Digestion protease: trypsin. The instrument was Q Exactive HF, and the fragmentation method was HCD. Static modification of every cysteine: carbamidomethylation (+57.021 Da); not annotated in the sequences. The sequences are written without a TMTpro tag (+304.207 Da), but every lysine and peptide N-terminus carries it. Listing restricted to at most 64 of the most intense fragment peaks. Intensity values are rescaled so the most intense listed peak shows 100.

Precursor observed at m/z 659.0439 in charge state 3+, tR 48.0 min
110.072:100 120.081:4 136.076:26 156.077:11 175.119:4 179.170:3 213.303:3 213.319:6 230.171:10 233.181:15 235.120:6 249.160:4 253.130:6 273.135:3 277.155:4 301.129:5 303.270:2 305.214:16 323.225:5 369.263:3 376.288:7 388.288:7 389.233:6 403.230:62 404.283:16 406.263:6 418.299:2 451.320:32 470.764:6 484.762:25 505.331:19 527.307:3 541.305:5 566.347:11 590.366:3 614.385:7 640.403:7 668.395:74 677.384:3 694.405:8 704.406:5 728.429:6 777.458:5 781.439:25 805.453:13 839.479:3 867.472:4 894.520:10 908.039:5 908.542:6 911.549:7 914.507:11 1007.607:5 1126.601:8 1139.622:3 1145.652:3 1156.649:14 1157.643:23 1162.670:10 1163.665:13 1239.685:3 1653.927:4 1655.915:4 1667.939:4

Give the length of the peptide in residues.
It contains 11 residues.

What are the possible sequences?
TVYHYLISQDK
Certainty: 0.99
Close rivals: none

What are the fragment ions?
{"110.072": "immonium H", "136.076": "immonium Y", "249.160": "int YL-CO", "273.135": "int YH-CO", "277.155": "int YL", "301.129": "int YH", "305.214": "intact tag", "403.230": "b4^2", "406.263": "b1", "451.320": "y1", "484.762": "b5^2", "505.331": "b2", "541.305": "b6^2", "566.347": "y2", "640.403": "a3", "668.395": "b3", "677.384": "y3-NH3", "694.405": "y3", "777.458": "a4", "781.439": "y4", "805.453": "b4", "894.520": "y5", "1007.607": "y6"}

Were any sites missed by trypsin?
None.

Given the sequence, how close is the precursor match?
+1.4 ppm, based on a calculated m/z of 659.0430.